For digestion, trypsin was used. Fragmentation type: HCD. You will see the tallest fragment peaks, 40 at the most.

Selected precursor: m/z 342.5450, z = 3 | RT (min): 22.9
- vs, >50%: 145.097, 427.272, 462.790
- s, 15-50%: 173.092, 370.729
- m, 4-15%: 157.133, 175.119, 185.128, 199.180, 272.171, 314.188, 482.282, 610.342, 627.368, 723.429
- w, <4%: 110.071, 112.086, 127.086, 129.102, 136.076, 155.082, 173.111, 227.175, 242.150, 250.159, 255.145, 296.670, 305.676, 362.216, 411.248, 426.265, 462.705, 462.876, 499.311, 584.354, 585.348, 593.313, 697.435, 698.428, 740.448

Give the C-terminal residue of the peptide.
Arginine, written R.

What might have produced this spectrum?
#1 TALLQARPR (prob. 0.99)

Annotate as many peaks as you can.
112.086 immonium R-NH3; 145.097 a2; 155.082 b2-H2O; 157.133 int AL-CO; 173.092 b2; 175.119 y1; 185.128 int AL; 199.180 int LL-CO; 227.175 int LL; 242.150 int LQ; 250.159 y4^2; 255.145 y2-NH3; 272.171 y2; 305.676 y5-NH3^2; 314.188 y5^2; 362.216 y6-NH3^2; 370.729 y6^2; 411.248 y3-NH3; 427.272 y7^2; 462.790 y8^2; 482.282 y4-NH3; 499.311 y4; 610.342 y5-NH3; 627.368 y5; 723.429 y6-NH3; 740.448 y6

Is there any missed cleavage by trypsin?
Missed cleavages: none.

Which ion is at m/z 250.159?
mz=250.159; ion=y4^2; description=the last 4 residues (ARPR), charge 2+

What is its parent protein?
Sideroflexin-5 (SFXN5, Q8TD22, Homo sapiens), residues 277 to 285; number of other genes with the same peptide: 1.